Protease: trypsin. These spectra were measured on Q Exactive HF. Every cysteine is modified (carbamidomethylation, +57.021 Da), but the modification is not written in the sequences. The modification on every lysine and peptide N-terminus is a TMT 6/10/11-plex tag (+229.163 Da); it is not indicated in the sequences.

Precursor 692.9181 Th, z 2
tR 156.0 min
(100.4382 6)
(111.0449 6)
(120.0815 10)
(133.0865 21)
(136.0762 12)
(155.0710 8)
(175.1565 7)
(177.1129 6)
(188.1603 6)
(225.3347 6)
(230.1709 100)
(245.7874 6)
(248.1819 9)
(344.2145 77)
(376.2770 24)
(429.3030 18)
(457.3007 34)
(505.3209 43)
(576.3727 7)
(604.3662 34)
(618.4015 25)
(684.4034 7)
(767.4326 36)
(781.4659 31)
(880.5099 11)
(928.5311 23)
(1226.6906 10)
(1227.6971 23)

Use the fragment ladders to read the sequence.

The neutral mass calculated from the precursor m/z 692.9181 and charge 2+ is 1383.822 Da.

y series, read from the C-terminus, starting from water plus a proton (19.018):
y1 376.2770: +357.2592 = K(+229.16)
y2 505.3209: +129.0439 = E
y3 618.4015: +113.0806 = L/I
y4 781.4659: +163.0644 = Y
y5 928.5311: +147.0652 = F
Delta mass, final y ion to intact peptide (MH+): 456.30 = a gap consistent with A + R, or L/I + N, or Q + V, after taking off the terminal +229.16

From the N-terminus, the b series, with one proton (1.007) as its origin:
b1 344.2145: +343.2072 = N with the terminal +229.16
b2 457.3007: +113.0862 = L/I
b3 604.3662: +147.0655 = F
b4 767.4326: +163.0664 = Y
b5 880.5099: +113.0773 = L/I
Between the last b ion and the whole peptide (MH+ - H2O): 486.31 = a gap consistent with E + K(+229.16)

The peptide assignment is NLFYIEK, for which the calculated mass is 1383.817 Da. The masses do not tell L from I, so that choice is not read from the ladders.

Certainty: 99%
Annotated peaks:
  376.2770 y1
  505.3209 y2
  618.4015 y3
  781.4659 y4
  928.5311 y5
  344.2145 b1
  457.3007 b2
  604.3662 b3
  767.4326 b4
  880.5099 b5
  429.3030 a2
  576.3727 a3
  684.4034 precursor-NH3^2+
  120.0815 imm F
  136.0762 imm Y
  230.1709 whole tag